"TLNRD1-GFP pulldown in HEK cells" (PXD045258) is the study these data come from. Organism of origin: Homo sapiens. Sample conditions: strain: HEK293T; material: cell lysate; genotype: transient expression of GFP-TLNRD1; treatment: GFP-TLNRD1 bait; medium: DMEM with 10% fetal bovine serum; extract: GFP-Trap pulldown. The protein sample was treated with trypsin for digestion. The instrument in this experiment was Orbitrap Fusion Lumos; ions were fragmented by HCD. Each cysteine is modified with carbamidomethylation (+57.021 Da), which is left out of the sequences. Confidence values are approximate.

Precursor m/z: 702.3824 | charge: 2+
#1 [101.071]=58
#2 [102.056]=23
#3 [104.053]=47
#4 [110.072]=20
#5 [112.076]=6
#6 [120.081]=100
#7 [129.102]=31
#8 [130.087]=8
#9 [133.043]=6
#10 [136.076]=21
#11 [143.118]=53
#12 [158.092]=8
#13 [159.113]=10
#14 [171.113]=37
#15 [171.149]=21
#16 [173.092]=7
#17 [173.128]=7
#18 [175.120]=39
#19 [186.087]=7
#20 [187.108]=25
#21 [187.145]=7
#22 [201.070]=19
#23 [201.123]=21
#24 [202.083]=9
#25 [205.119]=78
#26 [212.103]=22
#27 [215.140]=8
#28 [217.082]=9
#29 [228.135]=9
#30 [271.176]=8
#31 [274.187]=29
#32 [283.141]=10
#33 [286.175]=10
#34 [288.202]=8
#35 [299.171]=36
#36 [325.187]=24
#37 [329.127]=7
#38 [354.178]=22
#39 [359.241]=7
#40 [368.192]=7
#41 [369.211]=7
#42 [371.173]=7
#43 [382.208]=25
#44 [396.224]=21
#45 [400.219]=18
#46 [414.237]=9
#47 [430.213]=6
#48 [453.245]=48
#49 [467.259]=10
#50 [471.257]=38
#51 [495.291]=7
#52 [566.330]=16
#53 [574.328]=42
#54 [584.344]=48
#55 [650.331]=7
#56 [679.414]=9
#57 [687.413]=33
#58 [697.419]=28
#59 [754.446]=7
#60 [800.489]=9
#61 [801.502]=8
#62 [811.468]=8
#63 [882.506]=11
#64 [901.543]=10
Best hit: AVQTAILGGAMSVVS - 99%
Mods: none
Precursor mass error: +0.9 ppm
Matched intensity: 49%
Backbone bonds with an ion: 10 of 14
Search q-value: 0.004
From protein: Talin rod domain-containing protein 1 (TLNRD1, Q9H1K6)
Location: 283-297
Protein's organism: Homo sapiens
Peak annotations:
m/z 205.119: y2
m/z 101.071: imm. Q
m/z 143.118: a2
m/z 584.344: b6
m/z 453.245: b5-H2O
m/z 104.053: imm. M
m/z 471.257: b5
m/z 171.113: b2
m/z 299.171: b3
m/z 697.419: b7
m/z 382.208: b4-H2O
m/z 187.108: y2-H2O
m/z 400.219: b4
m/z 566.330: b6-H2O
m/z 882.506: b10
m/z 286.175: y3-H2O
m/z 414.237: int(QTAI)
m/z 679.414: b7-H2O
m/z 228.135: int(VQ)
m/z 811.468: b9
m/z 271.176: a3
m/z 754.446: b8
m/z 186.087: int(GGA)
m/z 173.092: int(TA)